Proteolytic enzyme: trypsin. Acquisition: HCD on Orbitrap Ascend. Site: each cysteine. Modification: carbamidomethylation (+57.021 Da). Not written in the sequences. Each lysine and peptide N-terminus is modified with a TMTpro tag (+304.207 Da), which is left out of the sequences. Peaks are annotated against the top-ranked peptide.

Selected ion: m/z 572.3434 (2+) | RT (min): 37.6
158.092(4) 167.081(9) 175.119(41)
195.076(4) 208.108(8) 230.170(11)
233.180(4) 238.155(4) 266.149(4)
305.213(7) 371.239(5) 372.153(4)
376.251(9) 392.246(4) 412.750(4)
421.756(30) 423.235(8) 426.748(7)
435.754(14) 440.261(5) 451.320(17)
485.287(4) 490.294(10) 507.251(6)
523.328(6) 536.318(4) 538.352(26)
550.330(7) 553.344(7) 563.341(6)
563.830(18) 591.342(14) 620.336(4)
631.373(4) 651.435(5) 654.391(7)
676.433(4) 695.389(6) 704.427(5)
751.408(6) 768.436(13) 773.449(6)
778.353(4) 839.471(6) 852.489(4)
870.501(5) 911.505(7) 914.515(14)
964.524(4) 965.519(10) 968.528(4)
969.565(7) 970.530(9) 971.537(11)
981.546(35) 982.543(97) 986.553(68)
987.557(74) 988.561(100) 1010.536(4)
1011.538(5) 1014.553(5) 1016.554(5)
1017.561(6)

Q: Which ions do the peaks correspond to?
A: {"175.119": "y1", "371.239": "y3", "440.261": "y4", "553.344": "y5", "654.391": "y6", "768.436": "y7", "376.251": "b1", "490.294": "b2", "591.342": "b3", "704.427": "b4", "773.449": "b5", "870.501": "b6", "969.565": "b7", "158.092": "y1-17", "423.235": "y4-17", "536.318": "y5-17", "751.408": "y7-17", "852.489": "b6-18", "676.433": "a4", "563.341": "parent-18^2+", "563.830": "parent-17^2+", "266.149": "int. S[Dehydrated]PV", "305.213": "tag ion"}

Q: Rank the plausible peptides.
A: ANTLS[Dehydrated]PVR - high, 90%

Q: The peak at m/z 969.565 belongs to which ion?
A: It is b7 at m/z 969.565: the first 7 residues (ANTLSPV), charge 1+.

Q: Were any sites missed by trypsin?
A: It has none.